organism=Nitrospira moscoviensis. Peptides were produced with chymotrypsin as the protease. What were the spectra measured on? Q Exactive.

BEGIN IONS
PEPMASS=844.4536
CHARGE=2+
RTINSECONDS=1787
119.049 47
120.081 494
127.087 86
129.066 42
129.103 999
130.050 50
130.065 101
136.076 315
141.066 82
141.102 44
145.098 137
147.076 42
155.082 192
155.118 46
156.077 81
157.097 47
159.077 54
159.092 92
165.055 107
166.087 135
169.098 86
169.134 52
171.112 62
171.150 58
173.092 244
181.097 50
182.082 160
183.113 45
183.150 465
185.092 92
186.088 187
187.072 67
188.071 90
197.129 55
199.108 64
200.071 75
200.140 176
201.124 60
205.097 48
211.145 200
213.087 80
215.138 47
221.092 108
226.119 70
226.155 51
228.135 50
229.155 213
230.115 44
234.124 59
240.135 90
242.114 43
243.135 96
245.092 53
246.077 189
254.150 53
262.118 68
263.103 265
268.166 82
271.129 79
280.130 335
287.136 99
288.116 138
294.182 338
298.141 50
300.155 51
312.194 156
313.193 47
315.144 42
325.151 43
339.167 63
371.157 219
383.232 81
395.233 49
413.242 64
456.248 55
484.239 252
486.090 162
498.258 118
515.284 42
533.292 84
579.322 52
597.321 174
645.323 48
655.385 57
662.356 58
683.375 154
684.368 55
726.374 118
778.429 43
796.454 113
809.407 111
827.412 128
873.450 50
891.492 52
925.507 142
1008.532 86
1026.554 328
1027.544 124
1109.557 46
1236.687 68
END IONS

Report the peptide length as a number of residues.
A total of 16 residues.

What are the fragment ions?
y1+ +F = 166.087 | y2+ +N = 280.130 | y6+ = 662.356 | b2+ +AK = 200.140 | b7+ = 683.375 | b8+ +I = 796.454 | b9+ +E = 925.507 | b10+ +T = 1026.554 | b12+ +PI = 1236.687 | y2-H2O+ = 262.118 | y2-NH3+ = 263.103 | y6-NH3+ = 645.323 | b2-NH3+ = 183.113 | b10-H2O+ = 1008.532 | PSG internal = 242.114 | TAN internal = 287.136 | TPI-H2O internal = 294.182 | GEI internal = 300.155 | TPI internal = 312.194 | PSGE internal = 371.157 | PITA internal = 383.232 | GEII internal = 413.242 | PSGEI internal = 484.239 | imm(F) = 120.081

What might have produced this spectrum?
AKPSGEIIETPITANF
Reliability: 99%

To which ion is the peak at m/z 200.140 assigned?
At m/z 200.140 the ion is b2+, which denotes the first 2 residues (AK), charge 1+.